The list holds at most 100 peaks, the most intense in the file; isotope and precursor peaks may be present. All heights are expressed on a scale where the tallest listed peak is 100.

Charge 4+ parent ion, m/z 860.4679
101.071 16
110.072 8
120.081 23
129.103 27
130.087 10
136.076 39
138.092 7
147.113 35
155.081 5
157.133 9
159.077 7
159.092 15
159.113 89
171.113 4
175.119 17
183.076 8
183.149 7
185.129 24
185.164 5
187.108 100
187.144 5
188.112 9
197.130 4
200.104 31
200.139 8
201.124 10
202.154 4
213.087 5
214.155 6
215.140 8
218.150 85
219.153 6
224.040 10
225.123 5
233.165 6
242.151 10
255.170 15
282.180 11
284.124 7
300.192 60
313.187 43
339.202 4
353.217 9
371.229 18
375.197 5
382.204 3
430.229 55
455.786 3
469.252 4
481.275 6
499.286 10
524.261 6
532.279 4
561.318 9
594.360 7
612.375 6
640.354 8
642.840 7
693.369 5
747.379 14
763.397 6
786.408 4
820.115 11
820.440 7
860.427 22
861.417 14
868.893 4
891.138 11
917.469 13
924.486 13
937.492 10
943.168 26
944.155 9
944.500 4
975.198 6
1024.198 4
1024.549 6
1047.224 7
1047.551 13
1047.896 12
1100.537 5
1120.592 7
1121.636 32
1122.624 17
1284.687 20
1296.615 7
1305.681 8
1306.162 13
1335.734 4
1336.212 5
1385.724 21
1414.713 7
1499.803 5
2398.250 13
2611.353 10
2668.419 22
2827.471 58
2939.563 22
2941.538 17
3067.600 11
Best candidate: SVIAQLGTPDMRVPIQYALTYPDRLPLPDAK (prob. 90%)
Chemical formula: C156H252N40O45S | Monoisotopic mass: 3437.8381 Da | Precursor mass error: +1.3 ppm | Intensity explained: 69% | Bonds covered: 12 of 30 | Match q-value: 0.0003 | Protein match: 1-deoxy-D-xylulose 5-phosphate reductoisomerase (dxr, O31753) | Residues: 254-284 | Stretches of unproven order: S1-V2, G7-L19, P22-L25, P26-L27, P28-D29
Assigned peaks: {"147.113": "y1", "218.150": "y2", "430.229": "y4", "640.354": "y6", "1121.636": "y10", "561.318": "y10^2+", "1284.687": "y11", "642.840": "y11^2+", "1385.724": "y12", "693.369": "y12^2+", "2827.471": "y25", "943.168": "y25^3+", "1047.224": "y28^3+", "187.108": "b2", "300.192": "b3", "371.229": "b4", "499.286": "b5", "612.375": "b6", "129.103": "y1-H2O", "130.087": "y1-NH3", "200.139": "y2-H2O", "201.124": "y2-NH3", "282.180": "b3-H2O", "353.217": "b4-H2O", "481.275": "b5-H2O", "594.360": "b6-H2O", "2398.250": "b22-NH3", "2668.419": "b24-H2O", "159.113": "a2", "157.133": "internal IA-CO", "159.077": "internal GT", "171.113": "internal LG", "185.129": "internal IA", "187.144": "internal LT-CO", "197.130": "internal VP", "200.104": "internal AQ", "213.087": "internal PD", "214.155": "internal QL-CO", "215.140": "internal LT", "242.151": "internal QL", "284.124": "internal PDA", "313.187": "internal IAQ", "339.202": "internal PIQ", "101.071": "Imm-Q", "136.076": "Imm-Y", "188.112": "b2 isotope", "219.153": "y2 isotope", "1047.551": "y28^3+ isotope"}

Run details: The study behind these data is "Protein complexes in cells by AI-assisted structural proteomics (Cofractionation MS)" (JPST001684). Sample origin: Bacillus subtilis subsp. subtilis str. 168. Experimental condition: strain: 168. Proteolysis was carried out with trypsin. The instrument used was Q Exactive.